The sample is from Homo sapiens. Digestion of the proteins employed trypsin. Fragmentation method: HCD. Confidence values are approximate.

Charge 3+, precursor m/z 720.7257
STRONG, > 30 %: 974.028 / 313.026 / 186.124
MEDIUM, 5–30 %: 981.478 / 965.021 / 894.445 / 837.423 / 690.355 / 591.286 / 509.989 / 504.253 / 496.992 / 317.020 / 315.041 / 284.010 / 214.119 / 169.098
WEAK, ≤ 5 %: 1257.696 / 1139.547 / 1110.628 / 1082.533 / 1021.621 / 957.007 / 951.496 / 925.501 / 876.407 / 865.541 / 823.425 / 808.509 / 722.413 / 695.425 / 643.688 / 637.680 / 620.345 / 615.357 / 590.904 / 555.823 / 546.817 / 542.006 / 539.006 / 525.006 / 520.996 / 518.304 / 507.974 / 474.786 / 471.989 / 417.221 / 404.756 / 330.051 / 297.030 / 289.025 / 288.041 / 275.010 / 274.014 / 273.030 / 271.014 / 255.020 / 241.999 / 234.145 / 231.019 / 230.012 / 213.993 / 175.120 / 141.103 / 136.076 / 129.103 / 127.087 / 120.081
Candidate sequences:
1) NVPSARLGLLGTSGFVSSNQR [very high]
Molecular formula: C92H154N30O30; Calculated monoisotopic mass: 2159.1447 Da; Source protein: Protein Smaug homolog 1 (SAMD4A, Q9UPU9); Position in protein: 605-625; Species: Homo sapiens; Measured neutral mass: 2159.155 Da
Ion assignments: [(120.081, "F immonium"), (175.120, "y1"), (186.124, "a2"), (214.119, "b2"), (417.221, "y3"), (504.253, "y4"), (591.286, "y5"), (690.355, "y6"), (837.423, "y7"), (894.445, "y8"), (925.501, "y18 2+"), (965.021, "y19-H2O 2+"), (974.028, "y19 2+"), (981.478, "y9"), (1021.621, "b10"), (1082.533, "y10"), (1139.547, "y11")]